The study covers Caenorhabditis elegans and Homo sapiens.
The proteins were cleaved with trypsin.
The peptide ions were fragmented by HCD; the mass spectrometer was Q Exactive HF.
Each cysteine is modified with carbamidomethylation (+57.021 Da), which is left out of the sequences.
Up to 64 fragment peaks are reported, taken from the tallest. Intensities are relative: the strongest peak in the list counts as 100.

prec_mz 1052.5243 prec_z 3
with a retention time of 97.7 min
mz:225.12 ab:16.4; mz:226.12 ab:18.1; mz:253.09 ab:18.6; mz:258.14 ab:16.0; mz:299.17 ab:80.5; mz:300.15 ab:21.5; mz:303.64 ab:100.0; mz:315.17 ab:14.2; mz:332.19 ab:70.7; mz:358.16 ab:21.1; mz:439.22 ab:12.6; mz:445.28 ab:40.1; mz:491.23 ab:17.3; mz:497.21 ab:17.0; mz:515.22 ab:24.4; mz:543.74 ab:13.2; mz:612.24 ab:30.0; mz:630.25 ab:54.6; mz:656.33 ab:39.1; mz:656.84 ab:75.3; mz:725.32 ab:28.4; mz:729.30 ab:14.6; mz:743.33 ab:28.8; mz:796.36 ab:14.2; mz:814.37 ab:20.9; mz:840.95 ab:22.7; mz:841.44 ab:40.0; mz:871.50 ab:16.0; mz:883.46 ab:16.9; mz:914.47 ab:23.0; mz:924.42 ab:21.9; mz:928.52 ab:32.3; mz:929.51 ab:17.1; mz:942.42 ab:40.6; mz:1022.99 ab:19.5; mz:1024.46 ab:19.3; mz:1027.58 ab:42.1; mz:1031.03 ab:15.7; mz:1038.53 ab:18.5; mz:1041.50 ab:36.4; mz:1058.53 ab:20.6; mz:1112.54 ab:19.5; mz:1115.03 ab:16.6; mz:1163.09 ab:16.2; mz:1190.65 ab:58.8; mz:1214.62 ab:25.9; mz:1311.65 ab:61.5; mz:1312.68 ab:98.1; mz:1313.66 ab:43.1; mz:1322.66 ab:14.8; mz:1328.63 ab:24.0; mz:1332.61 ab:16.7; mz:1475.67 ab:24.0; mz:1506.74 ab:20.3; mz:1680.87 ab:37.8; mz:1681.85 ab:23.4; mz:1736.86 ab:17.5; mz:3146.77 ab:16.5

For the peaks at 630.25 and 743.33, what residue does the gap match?
The observed gap, 113.08, agrees with the residue mass of leucine or isoleucine (L/I), 113.08.

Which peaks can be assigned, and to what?
y3 +GQK 332.19 | y4 +I 445.28 | y9 871.50 | y10 +G 928.52 | y11 +V 1027.58 | y12 +Y 1190.65 | y17 1680.87 | y17^2+ 840.95 | y18^2+ +F 914.47 | b4 515.22 | b5 +D 630.25 | b6 +I 743.33 | b7 +A 814.37 | b8 +Q 942.42 | b9 +V 1041.50 | b10 +A 1112.54 | b12 +SE 1328.63 | b13 +F 1475.67 | y2-17 258.14 | y3-17 315.17 | y23-17^2+ 1163.09 | y26-17^2+ 1312.68 | b4-18 497.21 | b5-18 612.24 | b6-18 725.32 | b7-18 796.36 | b8-18 924.42 | b9-17 1024.46 | internal PGA 226.12 | internal HD 253.09 | internal AQV 299.17 | internal DIA 300.15 | internal PGAQH 491.23 | y17^2+ iso1 841.44

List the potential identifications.
ETFHDIAQVASEFPGAQHYVGGNAALIGQK
Conf.: confident
Alternatives: -

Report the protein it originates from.
ADP-dependent glucokinase (ADPGK, Q9BRR6, Homo sapiens), residues 137 to 166.

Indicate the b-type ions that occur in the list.
b4, b5, b6, b7, b8, b9, b10, b12 and b13.